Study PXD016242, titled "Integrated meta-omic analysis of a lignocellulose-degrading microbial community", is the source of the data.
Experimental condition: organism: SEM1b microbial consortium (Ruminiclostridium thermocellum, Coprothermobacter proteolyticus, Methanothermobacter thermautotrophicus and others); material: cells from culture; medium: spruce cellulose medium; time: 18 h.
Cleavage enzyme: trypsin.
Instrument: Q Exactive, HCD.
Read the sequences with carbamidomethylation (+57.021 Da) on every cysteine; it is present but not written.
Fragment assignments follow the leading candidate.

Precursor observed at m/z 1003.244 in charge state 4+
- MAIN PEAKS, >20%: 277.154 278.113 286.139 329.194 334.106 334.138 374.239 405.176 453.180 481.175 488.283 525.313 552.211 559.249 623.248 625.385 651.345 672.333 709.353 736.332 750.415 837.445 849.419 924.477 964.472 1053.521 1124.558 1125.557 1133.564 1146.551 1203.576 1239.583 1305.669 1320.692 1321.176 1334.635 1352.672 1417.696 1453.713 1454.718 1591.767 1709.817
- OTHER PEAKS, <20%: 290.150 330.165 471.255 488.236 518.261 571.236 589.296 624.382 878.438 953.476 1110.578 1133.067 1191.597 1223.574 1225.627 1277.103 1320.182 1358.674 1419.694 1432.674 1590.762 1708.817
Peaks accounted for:
  374.24 y3
  488.28 y4
  651.35 y5
  750.42 y6
  837.45 y7
  924.48 y8
  1053.52 y9
  1124.56 y10
  1239.58 y11
  1352.67 y12
  1453.71 y13
  334.11 b3
  481.18 b4
  552.21 b5
  623.25 b6
  736.33 b7
  849.42 b8
  471.26 y4-NH3
  518.26 y9-H2O^2+
  559.25 b6-CH4SO
  672.33 b7-CH4SO
  453.18 a4
  277.15 int(LY)
  278.11 int(YN)
  286.14 int(LGD)
  290.15 int(FAA)
  330.17 int(TID)
  334.14 int(ADF)
  405.18 int(ADFA)
  1125.56 y10 isotope
  1454.72 y13 isotope
Top hit: M[Oxidation]ADFAALLGDNFDEKDKNGVLYLTIDAESSVYNINK
P(correct): 90%
Backbone bonds with an ion: 17 of 35 | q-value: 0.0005 | Precursor neutral mass: 4008.947 Da